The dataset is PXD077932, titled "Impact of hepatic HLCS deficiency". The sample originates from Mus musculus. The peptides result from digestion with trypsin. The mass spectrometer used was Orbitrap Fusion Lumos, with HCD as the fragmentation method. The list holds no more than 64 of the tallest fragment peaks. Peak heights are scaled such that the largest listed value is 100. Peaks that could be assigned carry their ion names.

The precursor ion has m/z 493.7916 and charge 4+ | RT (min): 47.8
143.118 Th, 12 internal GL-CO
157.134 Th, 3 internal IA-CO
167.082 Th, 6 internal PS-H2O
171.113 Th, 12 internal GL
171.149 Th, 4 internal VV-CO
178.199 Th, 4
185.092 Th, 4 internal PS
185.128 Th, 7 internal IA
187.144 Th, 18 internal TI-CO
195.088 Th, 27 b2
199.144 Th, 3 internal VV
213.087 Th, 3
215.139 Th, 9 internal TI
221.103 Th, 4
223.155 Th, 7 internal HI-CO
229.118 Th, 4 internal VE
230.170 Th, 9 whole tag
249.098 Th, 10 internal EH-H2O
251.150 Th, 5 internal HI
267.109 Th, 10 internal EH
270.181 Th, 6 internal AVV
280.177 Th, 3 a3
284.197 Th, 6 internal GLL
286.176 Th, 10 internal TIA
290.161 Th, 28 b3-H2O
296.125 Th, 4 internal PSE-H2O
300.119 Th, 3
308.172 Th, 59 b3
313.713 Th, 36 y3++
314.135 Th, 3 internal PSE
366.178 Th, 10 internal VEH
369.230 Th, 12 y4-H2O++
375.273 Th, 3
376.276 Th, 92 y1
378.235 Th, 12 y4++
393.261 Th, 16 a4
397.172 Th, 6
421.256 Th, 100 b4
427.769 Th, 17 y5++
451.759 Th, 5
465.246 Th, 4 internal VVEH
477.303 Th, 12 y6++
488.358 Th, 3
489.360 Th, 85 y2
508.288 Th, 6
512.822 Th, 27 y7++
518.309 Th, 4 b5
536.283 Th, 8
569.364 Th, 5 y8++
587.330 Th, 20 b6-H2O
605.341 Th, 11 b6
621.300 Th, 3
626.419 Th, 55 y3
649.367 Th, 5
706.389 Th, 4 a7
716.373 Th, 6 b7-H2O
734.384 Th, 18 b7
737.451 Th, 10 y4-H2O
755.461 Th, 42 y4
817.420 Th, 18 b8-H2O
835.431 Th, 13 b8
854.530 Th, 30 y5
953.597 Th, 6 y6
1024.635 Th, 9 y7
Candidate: HGLLPSETIAVVEHIK(tmt)
Estimated probability: 0.99
Modifications: a TMT 6/10/11-plex tag on K16
Mass error: +0.9 ppm
Backbone bonds with an ion: 14 of 15
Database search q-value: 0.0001
Protein: Pyridoxal phosphate homeostasis protein (Plpbp, Q9Z2Y8)
Position in protein: 154-169
Organism: Mus musculus